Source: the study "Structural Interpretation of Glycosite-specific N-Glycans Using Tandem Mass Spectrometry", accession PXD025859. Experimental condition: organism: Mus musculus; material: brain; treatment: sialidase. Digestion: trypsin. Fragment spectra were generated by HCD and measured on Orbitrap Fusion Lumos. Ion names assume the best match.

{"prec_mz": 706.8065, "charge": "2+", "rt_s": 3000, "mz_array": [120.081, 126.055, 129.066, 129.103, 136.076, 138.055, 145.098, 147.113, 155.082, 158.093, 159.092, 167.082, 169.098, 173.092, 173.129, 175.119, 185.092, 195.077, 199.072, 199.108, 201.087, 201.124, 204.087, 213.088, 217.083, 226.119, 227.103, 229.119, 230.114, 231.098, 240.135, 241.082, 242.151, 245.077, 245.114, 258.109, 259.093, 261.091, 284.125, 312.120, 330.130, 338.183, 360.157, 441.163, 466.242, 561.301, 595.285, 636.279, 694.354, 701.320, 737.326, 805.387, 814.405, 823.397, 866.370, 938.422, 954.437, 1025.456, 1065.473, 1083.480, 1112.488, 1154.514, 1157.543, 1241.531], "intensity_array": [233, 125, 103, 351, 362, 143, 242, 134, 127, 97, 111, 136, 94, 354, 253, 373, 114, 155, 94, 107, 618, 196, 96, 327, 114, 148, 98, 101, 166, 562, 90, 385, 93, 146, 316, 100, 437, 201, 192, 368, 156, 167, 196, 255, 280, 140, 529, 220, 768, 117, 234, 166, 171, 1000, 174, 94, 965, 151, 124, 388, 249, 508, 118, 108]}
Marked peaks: 175.119 -> y1 +R, 338.183 -> y2 +Y, 466.242 -> y3 +Q, 595.285 -> y4 +E, 694.354 -> y5 +V, 823.397 -> y6 +E, 954.437 -> y7 +M, 1083.480 -> y8 +Q(+0.98), 1154.514 -> y9 +A, 259.093 -> b2 +EE, 330.130 -> b3 +A, 158.093 -> y1-NH3, 805.387 -> y6-H2O, 1065.473 -> y8-H2O, 241.082 -> b2-H2O, 312.120 -> b3-H2O, 441.163 -> b4-H2O, 231.098 -> a2, 173.092 -> int EA-CO, 201.087 -> int EA, 201.124 -> int EV-CO, 229.119 -> int EV, 230.114 -> int EQ-CO, 258.109 -> int EQ, 261.091 -> int Q(+0.98)M, 360.157 -> int MEV, 136.076 -> Y immonium
Best candidate: EEAQ(+0.98)MEVEQYR, secure, 99%
Modifications: deamidation on Q4; Molecular formula: C58H89N15O24S; Calculated monoisotopic mass: 1411.5926 Da; Error: +4.2 ppm; Backbone bonds with an ion: 9 of 10; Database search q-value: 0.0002